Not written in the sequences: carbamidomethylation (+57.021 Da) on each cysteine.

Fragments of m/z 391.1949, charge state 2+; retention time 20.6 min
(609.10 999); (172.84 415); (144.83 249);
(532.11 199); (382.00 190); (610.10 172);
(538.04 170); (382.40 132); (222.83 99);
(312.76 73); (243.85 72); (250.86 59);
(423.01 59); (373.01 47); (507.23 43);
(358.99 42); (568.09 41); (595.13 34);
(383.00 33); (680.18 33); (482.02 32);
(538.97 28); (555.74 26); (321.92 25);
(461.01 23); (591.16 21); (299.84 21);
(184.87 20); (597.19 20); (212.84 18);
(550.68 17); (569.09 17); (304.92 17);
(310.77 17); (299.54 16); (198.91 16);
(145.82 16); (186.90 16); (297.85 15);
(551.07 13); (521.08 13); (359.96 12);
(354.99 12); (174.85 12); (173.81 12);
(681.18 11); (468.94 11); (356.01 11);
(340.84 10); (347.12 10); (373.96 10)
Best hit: TAADTFR (high, 99%)
Modifications: none; Mass error: -1.8 ppm; Explained intensity: 68%; Bonds covered: 5 of 6; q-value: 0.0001
Labelled peaks: y5 609.10, b2 172.84, a2 144.83, precursor-H2O²⁺ 382.00, y5 isotope 610.10, y4 538.04, b3 243.85, y3 423.01, b4 358.99, y6 680.18, y4 isotope 538.97, y2 321.92, y5-H2O 591.16, b4 isotope 359.96, y6 isotope 681.18

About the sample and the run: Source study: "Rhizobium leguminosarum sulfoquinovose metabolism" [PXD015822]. Derived from Rhizobium cf. leguminosarum. Sample details: material: whole cell lysate; treatment: sulfoquinovose. Proteins were proteolysed with trypsin. Spectra from LTQ Orbitrap Elite, fragmentation method CID. Fragment tolerance: 0.5 m/z.